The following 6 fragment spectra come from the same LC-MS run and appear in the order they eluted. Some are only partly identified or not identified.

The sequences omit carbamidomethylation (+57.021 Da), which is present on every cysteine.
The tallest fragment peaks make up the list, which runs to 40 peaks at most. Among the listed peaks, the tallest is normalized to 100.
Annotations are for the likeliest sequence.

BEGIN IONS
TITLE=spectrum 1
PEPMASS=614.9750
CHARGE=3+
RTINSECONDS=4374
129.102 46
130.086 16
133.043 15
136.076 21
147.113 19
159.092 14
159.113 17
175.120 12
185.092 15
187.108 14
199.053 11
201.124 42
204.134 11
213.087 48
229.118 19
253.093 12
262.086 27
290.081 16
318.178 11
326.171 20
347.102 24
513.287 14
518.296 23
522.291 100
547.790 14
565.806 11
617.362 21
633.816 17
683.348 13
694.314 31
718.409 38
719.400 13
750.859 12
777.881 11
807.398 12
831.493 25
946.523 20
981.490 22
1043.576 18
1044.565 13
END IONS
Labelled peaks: a_2 (201.124), y_11(2+) (694.314), b_2 (229.118), imm C(cam) (133.043), y_12(2+) (750.859), y_13(2+) (807.398), y_1 (175.120)
Ranking:
- DIIIHCLDDKDESIR at M+1, medium

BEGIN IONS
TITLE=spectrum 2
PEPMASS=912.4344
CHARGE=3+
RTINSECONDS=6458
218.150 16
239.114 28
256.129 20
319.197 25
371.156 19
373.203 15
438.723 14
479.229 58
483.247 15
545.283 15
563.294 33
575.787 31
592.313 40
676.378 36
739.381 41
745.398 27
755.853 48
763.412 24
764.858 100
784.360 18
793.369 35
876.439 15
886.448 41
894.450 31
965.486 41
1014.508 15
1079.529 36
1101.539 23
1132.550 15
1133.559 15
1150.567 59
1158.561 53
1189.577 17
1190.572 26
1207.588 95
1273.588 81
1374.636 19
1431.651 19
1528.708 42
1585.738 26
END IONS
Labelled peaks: y_14(2+) (764.858), b_13 (1207.588), y_11 (1273.588), b_12 (1150.567), y_4 (479.229), y_10 (1158.561), y_14-H2O(2+) (755.853), y_14 (1528.708), y_6 (739.381), y_7 (886.448), b_10 (965.486), y_5 (592.313), b_7 (676.378), b_11 (1079.529), y_15(2+) (793.369), b_6 (563.294), b_9 (894.450), b_12(2+) (575.787), b_2 (239.114), b_8-H2O (745.398), y_15 (1585.738), b_13-NH3 (1190.572), y_3 (319.197), b_8 (763.412), y_9 (1101.539), internal TGP (256.129), internal PGTN(deam) (371.156), y_13 (1431.651), y_12 (1374.636), y_15-H2O(2+) (784.360), b_13-H2O (1189.577), y_2 (218.150), b_6-H2O (545.283), b_12-H2O M+1 (1133.559), b_12-H2O (1132.550), b_8-H2O(2+) (373.203), b_10(2+) (483.247), b_9-H2O (876.439), y_8 (1014.508), b_9-H2O(2+) (438.723)
Ranking:
- HTGPGILSMANAGPGTN(deam)GSQFFLCTAK, high
Mass error: -1.1 ppm
Protein: Peptidyl-prolyl cis-trans isomerase (NEMVEDRAFT_v1g237586, A7SXN2)

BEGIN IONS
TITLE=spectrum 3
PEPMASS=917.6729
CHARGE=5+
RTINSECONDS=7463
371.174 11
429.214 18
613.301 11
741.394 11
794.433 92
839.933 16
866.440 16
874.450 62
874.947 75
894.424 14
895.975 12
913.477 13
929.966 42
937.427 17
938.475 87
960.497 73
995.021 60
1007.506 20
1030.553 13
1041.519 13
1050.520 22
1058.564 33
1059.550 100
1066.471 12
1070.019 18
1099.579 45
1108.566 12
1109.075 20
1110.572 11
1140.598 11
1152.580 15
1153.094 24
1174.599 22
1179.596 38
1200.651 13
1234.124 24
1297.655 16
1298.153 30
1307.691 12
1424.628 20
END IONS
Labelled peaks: y_19(2+) (1059.550), y_15(2+) (794.433), y_17(2+) (938.475), y_16(2+) M+1 (874.947), b_16(2+) (960.497), y_16(2+) (874.450), y_18(2+) (995.021), y_17-NH3(2+) (929.966), b_10 (1179.596), b_18(2+) (1058.564), b_22(2+) M+1 (1298.153), y_22(2+) (1234.124), y_19-H2O(2+) (1050.520), b_20-H2O(2+) (1174.599), y_20(2+) (1109.075), b_8 (1007.506), a_7 (866.440), b_22(2+) (1297.655), y_21(2+) (1152.580), b_7 (894.424), b_11 (1307.691), b_9 (1108.566), b_15(2+) (895.975), internal PCLLE (613.301), internal PCL (371.174)
Ranking:
- RVLYACMLTAKPCLLEPVYSVEIQCPESAVGGIYGVLNRR at M+2, fairly high
Protein: Tr-type G domain-containing protein (NEMVEDRAFT_v1g162182, A7RSB9)

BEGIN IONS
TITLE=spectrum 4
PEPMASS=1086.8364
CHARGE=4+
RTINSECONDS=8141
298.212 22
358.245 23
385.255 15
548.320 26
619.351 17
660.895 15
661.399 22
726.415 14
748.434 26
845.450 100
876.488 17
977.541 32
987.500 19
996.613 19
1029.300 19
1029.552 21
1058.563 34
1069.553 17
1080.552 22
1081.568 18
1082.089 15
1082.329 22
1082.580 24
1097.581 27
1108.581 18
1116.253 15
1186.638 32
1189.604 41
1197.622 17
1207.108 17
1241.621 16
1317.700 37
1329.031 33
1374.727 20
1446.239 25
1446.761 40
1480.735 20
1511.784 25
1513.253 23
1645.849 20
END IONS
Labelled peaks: y_12-H2O (1446.761), y_22(2+) (1317.700), y_36(3+) (1329.031), y_8 (977.541), y_20(2+) (1186.638), y_4 (548.320), y_6 (748.434), y_26(2+) (1511.784), y_25(2+) (1446.239), b_3 (358.245), y_5 (661.399), b_9 (996.613), y_9 (1108.581), b_18(3+) (619.351), y_7 (876.488), precursor-NH3(4+) (1082.089), y_30(3+) (1116.253), b_13(2+) (660.895), y_3 (385.255), b_14(2+) (726.415)
Ranking:
- TKKPLSVELGPGIMGSIFDGIQRPLKDINEMTQSIYIPR at M+2, medium
- TKKPLSVELGPGIMGSIFDGIQRPLKDIN(deam)EMTQSIYIPR at M+1, very low
Protein: H(+)-transporting two-sector ATPase (NEMVEDRAFT_v1g246966, A7SRN1)

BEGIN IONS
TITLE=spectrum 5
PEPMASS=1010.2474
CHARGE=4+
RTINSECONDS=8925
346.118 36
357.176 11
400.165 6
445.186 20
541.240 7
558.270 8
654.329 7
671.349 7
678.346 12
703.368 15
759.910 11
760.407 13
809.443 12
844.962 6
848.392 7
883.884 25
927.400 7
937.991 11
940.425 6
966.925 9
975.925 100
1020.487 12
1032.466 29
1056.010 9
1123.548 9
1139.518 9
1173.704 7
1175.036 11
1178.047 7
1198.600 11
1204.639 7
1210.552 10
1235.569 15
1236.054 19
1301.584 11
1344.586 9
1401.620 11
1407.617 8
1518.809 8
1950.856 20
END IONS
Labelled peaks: y_16(2+) (975.925), b_3 (346.118), y_17(2+) (1032.466), y_14(2+) (883.884), y_16 (1950.856), b_4 (445.186), b_14(2+) (703.368), b_15(2+) M+1 (760.407), b_16(2+) (809.443), b_19(2+) (937.991), b_15(2+) (759.910), internal GDIA (357.176), y_20(2+) (1175.036), y_21(2+) (1210.552), y_19(2+) (1139.518), y_16-H2O(2+) (966.925), y_11 (1407.617), b_5 (558.270), b_15 (1518.809), b_5-NH3 (541.240), b_6-NH3 (654.329), y_7 (848.392), y_15(2+) (927.400), b_6 (671.349), b_17(2+) (844.962)
Ranking:
- CNAVLLGDIAHIAGLVAADVIPSPFDYCHVCTTTTHK at M+1, fairly high
Protein: glycine hydroxymethyltransferase (NEMVEDRAFT_v1g184037, A7S060)

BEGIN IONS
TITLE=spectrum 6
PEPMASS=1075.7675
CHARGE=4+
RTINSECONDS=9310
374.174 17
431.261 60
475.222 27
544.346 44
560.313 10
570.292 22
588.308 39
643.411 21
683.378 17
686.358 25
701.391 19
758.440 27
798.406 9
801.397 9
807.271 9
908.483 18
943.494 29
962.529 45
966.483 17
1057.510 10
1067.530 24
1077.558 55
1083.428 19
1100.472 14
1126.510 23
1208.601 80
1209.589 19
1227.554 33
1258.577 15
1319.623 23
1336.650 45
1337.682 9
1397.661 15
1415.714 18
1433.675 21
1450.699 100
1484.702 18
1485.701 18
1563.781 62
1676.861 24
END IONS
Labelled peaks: b_25(2+) (1450.699), y_10 (1227.554), y_9 (1126.510), b_9-NH3 (1083.428), y_13 M+1 (1485.701), y_13 (1484.702), y_8 (966.483), y_12 (1397.661), b_9 (1100.472), b_7-NH3 (807.271)
Ranking:
- CDMNFGVYIPPQAASEKVPVFYWLSGLTCTEQNFVTK at M+3, low
- CDMN(deam)FGVYIPPQAASEKVPVFYWLSGLTCTEQNFVTK at M+2, very low

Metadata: The sample was sourced from Nematostella vectensis. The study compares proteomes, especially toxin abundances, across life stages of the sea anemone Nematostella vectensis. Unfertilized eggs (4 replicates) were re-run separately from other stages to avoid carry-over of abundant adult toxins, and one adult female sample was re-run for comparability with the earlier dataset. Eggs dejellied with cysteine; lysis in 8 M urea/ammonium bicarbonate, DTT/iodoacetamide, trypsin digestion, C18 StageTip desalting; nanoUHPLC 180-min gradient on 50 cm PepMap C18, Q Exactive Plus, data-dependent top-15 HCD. Protease: trypsin. Peptides were fragmented with HCD.